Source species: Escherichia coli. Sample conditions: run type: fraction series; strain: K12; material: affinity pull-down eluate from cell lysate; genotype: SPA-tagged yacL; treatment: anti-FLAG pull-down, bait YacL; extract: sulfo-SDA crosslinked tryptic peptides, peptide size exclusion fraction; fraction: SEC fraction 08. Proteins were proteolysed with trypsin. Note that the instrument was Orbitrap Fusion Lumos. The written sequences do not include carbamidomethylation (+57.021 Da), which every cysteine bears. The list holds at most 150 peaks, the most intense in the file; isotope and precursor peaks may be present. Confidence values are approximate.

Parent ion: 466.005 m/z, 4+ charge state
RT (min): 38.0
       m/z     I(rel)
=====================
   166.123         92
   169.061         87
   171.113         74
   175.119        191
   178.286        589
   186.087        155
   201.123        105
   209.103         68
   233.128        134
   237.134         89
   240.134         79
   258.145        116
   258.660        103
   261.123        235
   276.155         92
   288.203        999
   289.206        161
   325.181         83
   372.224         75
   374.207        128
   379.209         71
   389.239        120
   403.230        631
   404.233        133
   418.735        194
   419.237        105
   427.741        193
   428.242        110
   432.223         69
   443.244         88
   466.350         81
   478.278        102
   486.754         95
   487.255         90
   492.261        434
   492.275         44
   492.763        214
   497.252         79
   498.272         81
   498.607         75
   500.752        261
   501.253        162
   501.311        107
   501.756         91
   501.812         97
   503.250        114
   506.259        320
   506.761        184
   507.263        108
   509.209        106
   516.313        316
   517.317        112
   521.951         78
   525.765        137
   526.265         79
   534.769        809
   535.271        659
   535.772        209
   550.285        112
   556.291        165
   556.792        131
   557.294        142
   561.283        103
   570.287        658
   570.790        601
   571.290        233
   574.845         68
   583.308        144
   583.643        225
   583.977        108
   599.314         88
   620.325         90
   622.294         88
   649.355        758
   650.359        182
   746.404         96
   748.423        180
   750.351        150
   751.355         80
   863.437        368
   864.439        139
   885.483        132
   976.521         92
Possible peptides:
1) IGQAHDIQIHVPYLEK | near certain
Mods: none
Monoisotopic mass: 1859.9894 Da
Intensity explained: 23%
Protein: RNA polymerase-associated protein RapA (rapA, P60241)
Taxon: Escherichia coli
Observed mass: 1859.991 Da
Order taken from the database: Q3-A4, H5-D6, I7-Q8, P12-Y13, E15-K16
Ion assignments: 171.113 = b2 | 258.145 = y2-H2O | 276.155 = y2 | 325.181 = y5 2+ | 374.207 = internal-PYL | 379.209 = internal-QIH | 389.239 = y3 | 432.223 = b8 2+ | 443.244 = y7 2+ | 478.278 = internal-QIHV | 497.252 = internal-HVPY | 503.250 = internal-PYLE | 583.308 = y15 3+ | 583.643 = y15 3+ iso1 | 583.977 = y15 3+ iso2 | 622.294 = b6 | 649.355 = y5 | 650.359 = y5 iso1 | 746.404 = y12 2+ | 748.423 = y6 | 863.437 = b8 | 864.439 = b8 iso1 | 885.483 = y7 | 976.521 = b9